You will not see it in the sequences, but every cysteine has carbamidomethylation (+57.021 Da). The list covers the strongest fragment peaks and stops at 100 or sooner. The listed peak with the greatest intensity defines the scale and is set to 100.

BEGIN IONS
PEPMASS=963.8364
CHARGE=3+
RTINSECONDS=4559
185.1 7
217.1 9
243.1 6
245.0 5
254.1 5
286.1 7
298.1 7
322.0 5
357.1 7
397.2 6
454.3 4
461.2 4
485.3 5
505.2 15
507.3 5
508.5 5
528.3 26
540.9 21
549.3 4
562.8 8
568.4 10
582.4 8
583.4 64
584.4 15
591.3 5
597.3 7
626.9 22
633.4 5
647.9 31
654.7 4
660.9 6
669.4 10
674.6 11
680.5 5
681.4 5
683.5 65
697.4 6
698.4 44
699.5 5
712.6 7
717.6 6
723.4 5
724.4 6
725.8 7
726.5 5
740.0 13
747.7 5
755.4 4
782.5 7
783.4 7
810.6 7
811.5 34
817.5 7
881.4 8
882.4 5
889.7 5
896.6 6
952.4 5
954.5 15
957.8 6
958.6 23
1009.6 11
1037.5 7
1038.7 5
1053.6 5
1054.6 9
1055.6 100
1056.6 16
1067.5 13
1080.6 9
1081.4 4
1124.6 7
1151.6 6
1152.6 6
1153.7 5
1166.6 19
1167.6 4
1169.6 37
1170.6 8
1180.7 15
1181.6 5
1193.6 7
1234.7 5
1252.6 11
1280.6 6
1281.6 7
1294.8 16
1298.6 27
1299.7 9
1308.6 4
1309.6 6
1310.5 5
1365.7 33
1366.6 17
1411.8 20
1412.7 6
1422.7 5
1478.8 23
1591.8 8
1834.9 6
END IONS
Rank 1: ANLYPPSNTPGDALSPGGGLRPNGQTKPL
ID confidence: 45%
Runners-up: none close
Measured neutral mass: 2888.487 Da
Assigned peaks: 357.1 is y3; 528.3 is b10^2+; 568.4 is y5-H2O; 647.9 is y13^2+; 740.0 is y15^2+; 889.7 is y18^2+; 958.6 is b9; 1009.6 is b21-H2O^2+; 1037.5 is b10-H2O; 1038.7 is b10-H2O M+1; 1055.6 is b10; 1056.6 is b10 M+1; 1067.5 is b22^2+; 1166.6 is y24^2+; 1180.7 is y11; 1181.6 is y11 M+1; 1280.6 is b13-H2O; 1281.6 is b13-NH3; 1294.8 is y13; 1298.6 is b13; 1299.7 is b13 M+1; 1411.8 is b14; 1412.7 is b14 M+1; 1478.8 is y15

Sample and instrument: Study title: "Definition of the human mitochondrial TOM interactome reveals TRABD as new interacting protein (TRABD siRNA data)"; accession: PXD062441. Organism: Homo sapiens. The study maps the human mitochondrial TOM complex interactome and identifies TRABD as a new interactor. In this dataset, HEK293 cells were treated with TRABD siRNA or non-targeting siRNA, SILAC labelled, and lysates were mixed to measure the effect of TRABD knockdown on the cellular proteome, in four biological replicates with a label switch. The sample: strain: HEK293 Flp-In T-REx; material: whole cell lysate; medium: SILAC DMEM high glucose with 10% dialyzed FBS; time: 72 h after siRNA transfection; silac mix: TRABD siRNA versus non-targeting siRNA. Digestion of the proteins employed trypsin. Recorded with HCD fragmentation (instrument: Orbitrap Ascend). MS2 resolution: low (0.5 m/z tolerance).